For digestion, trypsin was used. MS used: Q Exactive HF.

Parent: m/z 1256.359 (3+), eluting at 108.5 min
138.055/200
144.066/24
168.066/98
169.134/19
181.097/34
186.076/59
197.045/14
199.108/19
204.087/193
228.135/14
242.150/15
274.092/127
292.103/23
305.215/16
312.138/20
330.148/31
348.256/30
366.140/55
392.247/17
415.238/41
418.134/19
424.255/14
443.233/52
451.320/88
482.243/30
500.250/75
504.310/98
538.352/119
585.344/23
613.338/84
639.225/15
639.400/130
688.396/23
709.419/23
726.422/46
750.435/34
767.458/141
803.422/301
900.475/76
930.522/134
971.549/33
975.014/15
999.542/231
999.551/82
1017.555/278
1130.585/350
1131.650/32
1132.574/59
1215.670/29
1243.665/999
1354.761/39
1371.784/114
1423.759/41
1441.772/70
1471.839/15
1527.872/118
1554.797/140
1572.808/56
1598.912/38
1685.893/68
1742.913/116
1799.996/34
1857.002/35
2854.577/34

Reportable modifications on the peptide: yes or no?
Yes. Mods: a TMTpro tag on the N-terminus and a TMTpro tag on K30.

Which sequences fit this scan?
{"(+304.21)-AQPSDPVMLPTMIGLLAEAGVQLLSYQTSK(+304.21)": 0.99}

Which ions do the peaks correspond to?
y1 at 451.320, y2 at 538.352, y3 at 639.400, y4 at 767.458, y5 at 930.522, y6 at 1017.555, y9 at 1371.784, y11 at 1527.872, y12 at 1598.912, b2 at 504.310, b4 at 688.396, b5 at 803.422, b6 at 900.475, b7 at 999.542, b8 at 1130.585, b9 at 1243.665, b11 at 1441.772, b12 at 1572.808, b13 at 1685.893, b14 at 1742.913, y4-NH3 at 750.435, y9-NH3 at 1354.761, b11-H2O at 1423.759, b12-H2O at 1554.797, a1 at 348.256, a7 at 971.549, a9 at 1215.670, internal-PT-H2O at 181.097, internal-PT at 199.108, internal-VQ at 228.135, internal-QL at 242.150, internal-PTM-H2O at 312.138, internal-PTM at 330.148, internal-MIGL at 415.238, internal-MLPT at 443.233, internal-PTMIGL at 613.338, intact tag at 305.215